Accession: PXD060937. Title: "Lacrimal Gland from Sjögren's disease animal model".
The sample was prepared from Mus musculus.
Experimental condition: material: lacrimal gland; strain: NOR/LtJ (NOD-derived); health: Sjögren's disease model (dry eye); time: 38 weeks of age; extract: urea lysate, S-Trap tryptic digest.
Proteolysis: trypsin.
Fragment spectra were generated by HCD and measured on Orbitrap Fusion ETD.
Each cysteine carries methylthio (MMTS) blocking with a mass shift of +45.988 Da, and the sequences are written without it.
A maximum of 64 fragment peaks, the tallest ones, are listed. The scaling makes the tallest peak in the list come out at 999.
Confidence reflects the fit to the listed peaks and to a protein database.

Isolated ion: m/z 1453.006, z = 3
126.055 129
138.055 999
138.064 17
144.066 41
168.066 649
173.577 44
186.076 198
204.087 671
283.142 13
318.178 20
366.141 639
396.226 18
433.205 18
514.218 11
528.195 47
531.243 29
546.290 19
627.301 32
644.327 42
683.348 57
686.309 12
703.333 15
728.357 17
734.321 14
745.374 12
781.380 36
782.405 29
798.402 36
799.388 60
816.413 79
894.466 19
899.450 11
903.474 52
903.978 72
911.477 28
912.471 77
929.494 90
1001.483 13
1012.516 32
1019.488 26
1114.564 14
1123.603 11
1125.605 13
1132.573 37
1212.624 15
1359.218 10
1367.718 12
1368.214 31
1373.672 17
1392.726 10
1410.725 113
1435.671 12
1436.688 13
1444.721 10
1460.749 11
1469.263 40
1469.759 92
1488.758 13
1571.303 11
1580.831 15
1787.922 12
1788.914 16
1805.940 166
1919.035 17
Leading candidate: ISDTN(HexNAc4Hex5)ITAIPQGLPTSLTEVHLDGNK, probable
Molecular formula: C180H298N36O87; Matched intensity: 90%; Cleavages seen: 13 of 25; Organism: Mus musculus; Order not fixed by the main ion series: I1-N5, P10-Q11, G12-L13, P14-T15, S16-L17, T18-V20, G24-K26
Peak assignments:
HexNAc fragment oxonium	138.055
HexNAc oxonium	204.087
HexNAc-2H2O oxonium	168.066
HexHexNAc oxonium	366.141
HexNAc-H2O oxonium	186.076
y17	1805.940
y13	1410.725
Y1²⁺ isotope	1469.759
b9	929.494
b8	816.413
b9-NH3	912.471
y17²⁺ isotope	903.978
b8-NH3	799.388
y6	683.348
y17²⁺	903.474
Hex2HexNAc oxonium	528.195
b6	644.327
HexNAc fragment oxonium	144.066
Y1²⁺	1469.263
b8-H2O	798.402
y9	1012.516
b6-NH3	627.301
Y0²⁺ isotope	1368.214
b5	531.243
b9-H2O	911.477
y3	318.178
y17-H2O²⁺	894.466
y5	546.290
int. IPQG	396.226
y4	433.205
y18	1919.035
y17-NH3	1788.914
y11	1212.624
y15	1580.831
int. PQG	283.142
Y0²⁺	1367.718
y17-H2O	1787.922
b7	745.374
b5-NH3	514.218
y13-H2O	1392.726